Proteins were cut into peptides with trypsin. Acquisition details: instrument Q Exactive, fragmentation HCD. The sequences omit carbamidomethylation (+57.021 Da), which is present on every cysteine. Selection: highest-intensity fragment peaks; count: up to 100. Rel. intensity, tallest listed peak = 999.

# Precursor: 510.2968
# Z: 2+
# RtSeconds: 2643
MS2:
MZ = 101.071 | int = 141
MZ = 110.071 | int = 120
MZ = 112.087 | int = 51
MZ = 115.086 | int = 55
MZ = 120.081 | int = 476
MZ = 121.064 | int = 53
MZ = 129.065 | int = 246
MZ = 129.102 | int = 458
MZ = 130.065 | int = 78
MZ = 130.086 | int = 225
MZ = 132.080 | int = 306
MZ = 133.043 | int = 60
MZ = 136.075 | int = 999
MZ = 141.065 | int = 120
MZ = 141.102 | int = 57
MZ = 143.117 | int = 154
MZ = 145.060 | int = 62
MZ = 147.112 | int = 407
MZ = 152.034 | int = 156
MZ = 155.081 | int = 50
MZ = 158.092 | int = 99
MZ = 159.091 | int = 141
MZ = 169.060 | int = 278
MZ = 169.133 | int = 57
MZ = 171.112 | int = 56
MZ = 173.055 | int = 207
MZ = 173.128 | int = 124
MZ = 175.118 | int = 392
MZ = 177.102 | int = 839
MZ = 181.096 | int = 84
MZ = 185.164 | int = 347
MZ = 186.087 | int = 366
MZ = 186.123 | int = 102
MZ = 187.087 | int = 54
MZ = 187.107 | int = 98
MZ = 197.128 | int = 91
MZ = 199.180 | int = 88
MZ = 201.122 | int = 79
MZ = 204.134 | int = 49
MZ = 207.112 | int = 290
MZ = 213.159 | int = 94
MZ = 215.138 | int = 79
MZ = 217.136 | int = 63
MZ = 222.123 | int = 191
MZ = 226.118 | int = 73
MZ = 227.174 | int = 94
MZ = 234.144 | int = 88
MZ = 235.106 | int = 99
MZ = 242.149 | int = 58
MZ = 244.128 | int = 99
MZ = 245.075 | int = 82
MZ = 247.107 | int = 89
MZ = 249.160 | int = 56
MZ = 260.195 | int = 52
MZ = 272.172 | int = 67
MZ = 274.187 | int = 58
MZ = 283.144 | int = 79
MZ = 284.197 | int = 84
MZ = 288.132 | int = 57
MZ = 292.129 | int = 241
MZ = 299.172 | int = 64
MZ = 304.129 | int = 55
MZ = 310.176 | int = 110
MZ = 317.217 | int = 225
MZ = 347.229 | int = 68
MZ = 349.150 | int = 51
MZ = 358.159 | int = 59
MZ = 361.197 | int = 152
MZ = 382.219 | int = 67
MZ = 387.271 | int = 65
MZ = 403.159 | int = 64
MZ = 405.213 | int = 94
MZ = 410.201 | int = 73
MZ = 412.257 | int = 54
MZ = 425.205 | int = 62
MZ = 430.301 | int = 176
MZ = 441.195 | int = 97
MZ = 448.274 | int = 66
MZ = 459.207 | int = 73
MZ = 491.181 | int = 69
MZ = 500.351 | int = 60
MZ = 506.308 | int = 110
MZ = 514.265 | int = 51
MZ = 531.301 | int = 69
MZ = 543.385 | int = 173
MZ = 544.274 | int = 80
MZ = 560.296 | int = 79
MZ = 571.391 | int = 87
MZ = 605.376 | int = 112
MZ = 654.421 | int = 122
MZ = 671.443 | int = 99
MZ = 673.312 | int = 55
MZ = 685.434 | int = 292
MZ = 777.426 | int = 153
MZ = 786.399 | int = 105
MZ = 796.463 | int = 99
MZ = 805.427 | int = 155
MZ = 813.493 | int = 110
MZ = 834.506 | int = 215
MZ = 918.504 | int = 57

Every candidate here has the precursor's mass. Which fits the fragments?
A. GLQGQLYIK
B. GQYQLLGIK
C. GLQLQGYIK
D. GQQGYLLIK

Which one? B, GQYQLLGIK.

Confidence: firm
Labelled peaks: 136.075 (immonium Y), 129.102 (y1-H2O), 147.112 (y1), 186.087 (b2), 169.060 (b2-NH3), 130.086 (y1-NH3), 317.217 (y3), 834.506 (y7), 430.301 (y4), 543.385 (y5), 101.071 (immonium Q), 654.421 (y6-NH3), 671.443 (y6), 158.092 (a2), 405.213 (int YQL), 284.197 (int LLG), 412.257 (int QLLG), 260.195 (y2), 349.150 (b3)